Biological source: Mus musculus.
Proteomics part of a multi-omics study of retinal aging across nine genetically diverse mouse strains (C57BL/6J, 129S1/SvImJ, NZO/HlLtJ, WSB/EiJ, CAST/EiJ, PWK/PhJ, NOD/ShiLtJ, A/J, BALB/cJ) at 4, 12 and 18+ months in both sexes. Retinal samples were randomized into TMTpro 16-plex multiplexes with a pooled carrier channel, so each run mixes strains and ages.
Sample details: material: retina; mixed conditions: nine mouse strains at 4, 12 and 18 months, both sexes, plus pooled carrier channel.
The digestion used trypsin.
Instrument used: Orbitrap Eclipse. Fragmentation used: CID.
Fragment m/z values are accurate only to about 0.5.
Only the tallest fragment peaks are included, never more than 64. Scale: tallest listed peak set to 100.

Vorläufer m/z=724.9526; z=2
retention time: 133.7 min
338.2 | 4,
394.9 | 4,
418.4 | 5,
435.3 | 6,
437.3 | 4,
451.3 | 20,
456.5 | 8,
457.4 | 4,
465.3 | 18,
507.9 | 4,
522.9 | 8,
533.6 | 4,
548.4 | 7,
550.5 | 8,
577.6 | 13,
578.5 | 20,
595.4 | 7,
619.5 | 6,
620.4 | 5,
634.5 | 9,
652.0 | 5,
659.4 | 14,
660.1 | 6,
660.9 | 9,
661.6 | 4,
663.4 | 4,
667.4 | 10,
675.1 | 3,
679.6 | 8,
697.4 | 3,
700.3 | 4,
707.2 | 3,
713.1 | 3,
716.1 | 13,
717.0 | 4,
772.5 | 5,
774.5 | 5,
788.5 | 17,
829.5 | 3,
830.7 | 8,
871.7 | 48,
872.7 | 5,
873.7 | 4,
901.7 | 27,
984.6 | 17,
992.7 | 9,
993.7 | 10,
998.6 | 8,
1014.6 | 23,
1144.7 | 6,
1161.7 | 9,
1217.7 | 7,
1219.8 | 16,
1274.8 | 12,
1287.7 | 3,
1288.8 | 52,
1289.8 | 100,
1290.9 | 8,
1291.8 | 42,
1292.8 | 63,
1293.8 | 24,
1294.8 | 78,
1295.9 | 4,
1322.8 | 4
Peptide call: (+304.21)-C(+57.02)LPLIIFLR [confident]
Modifications: a TMTpro tag on the N-terminus and carbamidomethylation on C1
Error: -0.2 ppm
Protein match: Small ribosomal subunit protein eS4 (Rps4x, P62702)
Taxon: Mus musculus
Observed mass: 1447.891 Da
Termini: one end was not made by the enzyme
Residues the ladder does not order: none
Peak annotations:
y7	871.7
b5	901.7
b6	1014.6
b2	578.5
b1	465.3
b4	788.5
y8	984.6
parent-18^2+	716.1
b8	1274.8
b7	1161.7
a2	550.5
y4	548.4
y3	435.3
y7 M+1	872.7
y6	774.5
a1	437.3
y5	661.6